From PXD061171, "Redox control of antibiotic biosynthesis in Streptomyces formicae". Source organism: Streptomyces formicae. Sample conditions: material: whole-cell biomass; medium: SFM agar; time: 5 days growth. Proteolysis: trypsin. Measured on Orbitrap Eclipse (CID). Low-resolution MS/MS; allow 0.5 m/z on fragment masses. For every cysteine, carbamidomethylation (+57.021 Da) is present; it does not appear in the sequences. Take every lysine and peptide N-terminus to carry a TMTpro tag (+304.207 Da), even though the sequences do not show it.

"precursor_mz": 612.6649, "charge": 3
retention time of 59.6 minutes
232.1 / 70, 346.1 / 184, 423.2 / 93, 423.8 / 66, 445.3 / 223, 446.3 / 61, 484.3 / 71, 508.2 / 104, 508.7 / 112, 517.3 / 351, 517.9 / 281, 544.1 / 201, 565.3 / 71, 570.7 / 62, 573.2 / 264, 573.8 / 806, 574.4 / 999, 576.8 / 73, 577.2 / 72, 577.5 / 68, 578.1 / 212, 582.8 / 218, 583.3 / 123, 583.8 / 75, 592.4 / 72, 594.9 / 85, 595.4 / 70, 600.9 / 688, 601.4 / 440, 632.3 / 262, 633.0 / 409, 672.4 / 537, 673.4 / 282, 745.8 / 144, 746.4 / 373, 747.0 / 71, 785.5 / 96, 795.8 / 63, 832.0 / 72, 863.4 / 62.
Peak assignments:
232.1 → y2 +GR
346.1 → y3 +N
445.3 → y4 +V
672.4 → y6 +VQ
785.5 → y7 +L
863.4 → b6
582.8 → b9²⁺ +STL
632.3 → b10²⁺ +V
746.4 → b12²⁺ +QV
517.3 → b8-H2O²⁺
573.2 → y5 or y11²⁺
446.3 → y4+i
Peptide call: VDDGTASTLVQVNGR
Match confidence: 99%
Alternatives: none close
Modifications: only the fixed ones | Monoisotopic mass: 1834.9709 Da | Share of listed intensity explained: 31% | Bonds covered: 7 of 14 | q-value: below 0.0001 | From protein: Protein TolB (KY5_5698, A0A291QGS9) | Protein positions: 247-261 | Taxon: Streptomyces formicae | Precursor neutral mass: 1834.973 Da